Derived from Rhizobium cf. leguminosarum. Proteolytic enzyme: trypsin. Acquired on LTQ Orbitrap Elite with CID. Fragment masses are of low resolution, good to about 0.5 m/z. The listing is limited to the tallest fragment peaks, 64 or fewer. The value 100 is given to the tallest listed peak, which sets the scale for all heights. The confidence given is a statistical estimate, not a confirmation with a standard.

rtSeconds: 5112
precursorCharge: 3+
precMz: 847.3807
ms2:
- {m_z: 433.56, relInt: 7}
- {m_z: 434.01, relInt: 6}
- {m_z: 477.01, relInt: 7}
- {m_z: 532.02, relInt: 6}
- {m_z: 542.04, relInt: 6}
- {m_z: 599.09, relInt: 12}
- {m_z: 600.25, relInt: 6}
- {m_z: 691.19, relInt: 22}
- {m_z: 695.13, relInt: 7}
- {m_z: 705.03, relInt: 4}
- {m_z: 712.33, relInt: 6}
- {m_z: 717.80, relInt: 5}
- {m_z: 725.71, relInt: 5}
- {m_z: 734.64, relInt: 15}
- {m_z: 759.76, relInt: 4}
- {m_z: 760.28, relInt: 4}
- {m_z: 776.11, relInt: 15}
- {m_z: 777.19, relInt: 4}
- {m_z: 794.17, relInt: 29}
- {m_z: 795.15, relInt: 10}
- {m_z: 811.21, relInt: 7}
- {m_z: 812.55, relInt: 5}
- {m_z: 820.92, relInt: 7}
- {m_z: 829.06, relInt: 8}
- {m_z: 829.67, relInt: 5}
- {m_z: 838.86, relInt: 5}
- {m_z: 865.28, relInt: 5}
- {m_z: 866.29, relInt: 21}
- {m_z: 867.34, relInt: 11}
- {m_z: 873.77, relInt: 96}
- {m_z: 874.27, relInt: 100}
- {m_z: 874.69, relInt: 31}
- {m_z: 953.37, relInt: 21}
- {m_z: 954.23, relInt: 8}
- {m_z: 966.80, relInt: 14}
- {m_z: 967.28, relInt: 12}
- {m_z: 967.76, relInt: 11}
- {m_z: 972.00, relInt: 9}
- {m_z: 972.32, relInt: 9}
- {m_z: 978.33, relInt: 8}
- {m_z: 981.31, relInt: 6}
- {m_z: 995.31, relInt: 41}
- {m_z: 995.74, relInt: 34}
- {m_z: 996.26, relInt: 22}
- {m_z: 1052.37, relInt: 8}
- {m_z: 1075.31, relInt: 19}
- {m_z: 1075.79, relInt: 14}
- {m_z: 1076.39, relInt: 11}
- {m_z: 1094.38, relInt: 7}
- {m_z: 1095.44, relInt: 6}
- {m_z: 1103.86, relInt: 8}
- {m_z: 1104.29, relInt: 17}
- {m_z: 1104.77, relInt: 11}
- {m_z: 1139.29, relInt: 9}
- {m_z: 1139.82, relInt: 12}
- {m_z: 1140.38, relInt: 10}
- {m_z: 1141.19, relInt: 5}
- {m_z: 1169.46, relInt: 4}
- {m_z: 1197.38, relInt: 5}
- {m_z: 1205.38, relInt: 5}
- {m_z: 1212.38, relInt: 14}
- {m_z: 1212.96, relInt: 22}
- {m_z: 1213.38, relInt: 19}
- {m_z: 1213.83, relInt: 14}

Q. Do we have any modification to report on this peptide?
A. Yes, this peptide carries carbamidomethylation on C5.

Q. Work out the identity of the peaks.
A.
ion	m/z
y(16)²⁺	874.27
y(18)²⁺	995.31
b(7)	794.17
y(8)	866.29
y(9)	953.37
y(19)²⁺	1075.31
y(20)²⁺	1104.29
b(7)-H2O	776.11
y(17)²⁺	966.80
y(21)²⁺	1139.82
y(8)+i	867.34
b(7)+i	795.15
b(9)	978.33
y(9)+i	954.23
y(10)	1052.37
y(6)	712.33
y(4)	542.04
b(7)-H2O+i	777.19

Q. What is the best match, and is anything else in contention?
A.
#1 FDAGC[Carbamidomethyl]GWPSYFEAVSPGAVTEHR 99%

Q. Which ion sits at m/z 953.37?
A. m/z 953.37, ion y(9), the last 9 residues (SPGAVTEHR), charge 1+.

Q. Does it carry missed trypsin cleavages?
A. None present.

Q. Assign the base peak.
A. m/z 874.27 is assigned as y(16)²⁺, that is, the last 16 residues (PSYFEAVSPGAVTEHR), charge 2+.

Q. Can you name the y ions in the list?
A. y4, y6, y8, y9, y10, y16, y17, y18, y19, y20 and y21.